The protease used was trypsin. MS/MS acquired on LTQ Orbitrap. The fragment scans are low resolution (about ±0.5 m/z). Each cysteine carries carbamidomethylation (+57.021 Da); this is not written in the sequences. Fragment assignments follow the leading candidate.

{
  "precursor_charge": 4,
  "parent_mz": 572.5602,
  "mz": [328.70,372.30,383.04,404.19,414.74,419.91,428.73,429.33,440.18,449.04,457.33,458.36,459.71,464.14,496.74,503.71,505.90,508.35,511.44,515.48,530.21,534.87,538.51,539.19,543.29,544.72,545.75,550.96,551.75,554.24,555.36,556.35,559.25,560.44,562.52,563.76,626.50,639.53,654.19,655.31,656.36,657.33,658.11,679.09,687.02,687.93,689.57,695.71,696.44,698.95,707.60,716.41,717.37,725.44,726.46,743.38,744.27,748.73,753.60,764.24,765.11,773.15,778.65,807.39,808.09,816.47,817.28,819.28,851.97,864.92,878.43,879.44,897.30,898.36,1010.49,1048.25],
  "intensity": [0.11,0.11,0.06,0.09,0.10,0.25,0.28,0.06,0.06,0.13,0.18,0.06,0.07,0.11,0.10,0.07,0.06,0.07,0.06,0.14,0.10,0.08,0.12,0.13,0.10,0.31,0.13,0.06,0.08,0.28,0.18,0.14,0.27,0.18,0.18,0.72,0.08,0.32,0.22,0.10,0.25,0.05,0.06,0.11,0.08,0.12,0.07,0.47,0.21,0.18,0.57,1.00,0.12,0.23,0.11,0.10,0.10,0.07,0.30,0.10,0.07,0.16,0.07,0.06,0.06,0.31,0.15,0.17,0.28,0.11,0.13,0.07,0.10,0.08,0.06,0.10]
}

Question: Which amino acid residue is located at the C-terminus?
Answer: Residue: lysine (K).

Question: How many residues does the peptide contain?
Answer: Residues: 21.

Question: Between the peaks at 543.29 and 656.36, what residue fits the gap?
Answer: Peak-to-peak difference 113.07; matches leucine or isoleucine (L/I), residue mass 113.08.

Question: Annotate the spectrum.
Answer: 404.19 y4, 654.19 y6, 897.30 y8, 1010.49 y9, 505.90 y9^2+, 687.93 y12^2+, 716.41 y13^2+, 773.15 y14^2+, 816.47 y15^2+, 544.72 y15^3+, 543.29 b5, 656.36 b6, 328.70 b6^2+, 743.38 b7, 372.30 b7^2+, 428.73 b8^2+, 457.33 b9^2+, 639.53 b12^2+, 753.60 b14^2+, 707.60 y13-18^2+, 725.44 b7-18, 695.71 b19^3+ or b13^2+, 655.31 y6 13C, 657.33 b6 13C, 726.46 b7-18 13C

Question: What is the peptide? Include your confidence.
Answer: ARFPALSLGQHVLDQSYSLGK
Probability: 99%

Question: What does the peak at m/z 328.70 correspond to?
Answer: You are looking at b6^2+ at m/z 328.70, which corresponds to the first 6 residues (ARFPAL), charge 2+.